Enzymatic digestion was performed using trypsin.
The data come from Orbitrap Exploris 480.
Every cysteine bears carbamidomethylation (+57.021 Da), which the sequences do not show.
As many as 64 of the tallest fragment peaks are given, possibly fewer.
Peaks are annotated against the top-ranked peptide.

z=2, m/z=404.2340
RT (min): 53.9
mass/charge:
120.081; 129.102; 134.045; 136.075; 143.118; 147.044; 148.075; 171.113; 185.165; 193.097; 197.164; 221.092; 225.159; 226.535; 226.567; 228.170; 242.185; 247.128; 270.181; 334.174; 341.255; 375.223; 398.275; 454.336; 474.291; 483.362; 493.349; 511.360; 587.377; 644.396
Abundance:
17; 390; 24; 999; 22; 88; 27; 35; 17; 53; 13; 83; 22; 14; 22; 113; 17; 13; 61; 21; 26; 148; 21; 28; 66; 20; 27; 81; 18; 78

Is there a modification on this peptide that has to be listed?
No modifications to list.

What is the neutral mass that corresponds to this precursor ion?
806.453 Da, which is the difference m/z − 1.00728 multiplied by 2.

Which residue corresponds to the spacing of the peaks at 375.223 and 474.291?
Observed difference: 99.068. Matching residue: valine (V). Residue mass: 99.068.

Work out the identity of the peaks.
[(134.045, "y1"), (375.223, "y3"), (474.291, "y4"), (587.377, "y5"), (644.396, "y6"), (221.092, "b2"), (334.174, "b3"), (193.097, "a2"), (143.118, "internal-GI-28"), (171.113, "internal-GI"), (242.185, "internal-IK"), (270.181, "internal-GIV"), (341.255, "internal-VIK"), (454.336, "internal-IVIK"), (136.075, "Imm-Y")]

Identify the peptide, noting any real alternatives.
{"YGIVIKD": "confident"}

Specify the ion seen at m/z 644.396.
m/z 644.396, ion y6, the last 6 residues (GIVIKD), charge 1+.

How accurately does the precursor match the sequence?
Using the theoretical m/z of 404.2342, one obtains an error of -0.4 ppm.